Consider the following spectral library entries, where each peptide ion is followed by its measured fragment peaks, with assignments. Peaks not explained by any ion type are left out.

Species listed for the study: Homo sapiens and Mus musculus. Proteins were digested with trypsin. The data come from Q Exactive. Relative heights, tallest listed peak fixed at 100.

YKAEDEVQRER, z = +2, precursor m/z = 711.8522
101.071, 5% Imm-Q
112.087, 7% Imm-R-NH3
136.076, 13% Imm-Y
157.108, 6% y1-H2O
175.119, 68% y1
228.134, 7% internal VQ
275.138, 7% b2-NH3
292.165, 32% b2
304.162, 9% y2
357.177, 6% internal EVQ
363.201, 10% b3
408.719, 42% y6^2+
466.232, 24% y7^2+
492.246, 6% b4
530.752, 6% y8^2+
566.272, 27% y9^2+
607.271, 25% b5
630.317, 13% y10^2+
687.386, 12% y5
703.340, 100% precursor-NH3^2+
799.409, 8% y6-NH3
816.431, 35% y6
914.432, 11% y7-NH3
931.455, 8% y7
1043.470, 11% y8-NH3
1114.513, 38% y9-NH3
1131.538, 11% y9
1248.585, 27% b10
Match probability: 0.99

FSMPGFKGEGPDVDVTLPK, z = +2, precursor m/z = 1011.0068
147.113, 9% y1
155.081, 5% internal PG
207.113, 3% a2
217.097, 3% b2-H2O
226.155, 16% y2-H2O
235.107, 9% b2
244.165, 100% y2
276.171, 4% internal FK
302.150, 10% internal PGF
348.137, 10% b3-H2O
357.249, 12% y3
366.147, 3% b3
430.245, 20% internal PGFK
458.297, 10% y4
502.211, 4% b5-H2O
557.365, 10% y5
616.307, 6% internal PGFKGE
649.279, 3% b6-H2O
667.292, 4% b6
672.394, 4% y6
677.861, 3% y13^2+
732.827, 7% b14^2+
733.328, 7% b14^2+ isotope
771.464, 5% y7
795.385, 3% b7
823.880, 4% b16-H2O^2+
824.381, 5% b16-H2O^2+ isotope
828.435, 42% y16^2+
832.883, 3% b16^2+
852.400, 3% b8
893.956, 6% y17^2+
894.455, 9% y17^2+ isotope
981.449, 7% b9
1001.996, 3% precursor-H2O^2+
1002.502, 6% precursor-NH3^2+
1040.562, 9% y10
1169.604, 3% y11
1226.626, 19% y12
1250.552, 4% b12
1354.718, 7% y13
1464.646, 6% b14
1655.866, 5% y16
1664.766, 3% b16
1665.760, 3% b16 isotope
1777.847, 8% b17
1778.850, 11% b17 isotope
Match probability: 0.99

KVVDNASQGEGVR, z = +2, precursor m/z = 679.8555
101.072, 17% Imm-Q
101.108, 16% a1
158.092, 10% y1-NH3
175.119, 63% y1
200.176, 9% a2
210.161, 13% b2-H2O
211.145, 11% b2-NH3
228.171, 25% b2
309.230, 16% b3-H2O
327.240, 26% b3
331.212, 28% y3
442.269, 30% b4
517.274, 21% y5
539.284, 11% b5-NH3
615.814, 12% y12^2+
645.328, 16% y6
670.849, 21% precursor-H2O^2+
671.346, 87% precursor-NH3^2+
732.369, 42% y7
803.404, 34% y8
917.448, 58% y9
1032.476, 67% y10
1131.538, 100% y11
1230.594, 43% y12
Match probability: 0.99

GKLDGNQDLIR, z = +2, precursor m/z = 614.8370
86.097, 57% Imm-L/I
158.092, 12% y1-NH3
169.097, 18% b2-NH3
175.119, 46% y1
186.123, 100% b2
281.197, 31% b3-H2O
288.203, 11% y2
299.207, 33% b3
401.286, 22% y3
414.234, 22% b4
516.313, 10% y4
586.327, 15% y10^2+
605.829, 11% precursor-H2O^2+
606.323, 31% precursor-NH3^2+
644.374, 11% y5
758.418, 10% y6
815.437, 67% y7
828.385, 6% b8
930.462, 98% y8
1043.550, 89% y9
Match probability: 0.99

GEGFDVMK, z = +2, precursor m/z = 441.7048
72.081, 100% Imm-V
84.045, 40% Imm-E-H2O
84.081, 69% Imm-K-NH3
88.040, 10% Imm-D
102.055, 24% Imm-E
104.053, 13% Imm-M
120.081, 67% Imm-F
129.102, 62% y1-H2O
130.086, 17% y1-NH3
147.113, 33% y1
159.076, 55% a2
187.071, 25% b2
226.081, 6% b3-H2O
278.152, 18% y2
320.124, 15% internal GFD
377.221, 7% y3
419.194, 8% internal GFDV
492.248, 7% y4
696.338, 21% y6
Match probability: 0.99

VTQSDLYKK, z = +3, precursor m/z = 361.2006
84.045, 31% Imm-Q-NH3
84.081, 43% Imm-K-NH3
86.097, 100% Imm-L/I
88.040, 5% Imm-D
101.071, 20% Imm-Q
129.102, 59% y1-H2O
130.086, 19% y1-NH3
136.076, 27% Imm-Y
147.113, 30% y1
173.129, 33% a2
201.123, 10% b2
275.208, 10% y2
316.151, 7% internal SDL
432.237, 12% y7-H2O^2+
432.730, 24% y7-NH3^2+
438.272, 10% y3
491.764, 6% y8^2+
551.354, 7% y4
666.388, 4% y5
753.415, 24% y6
Match probability: 0.99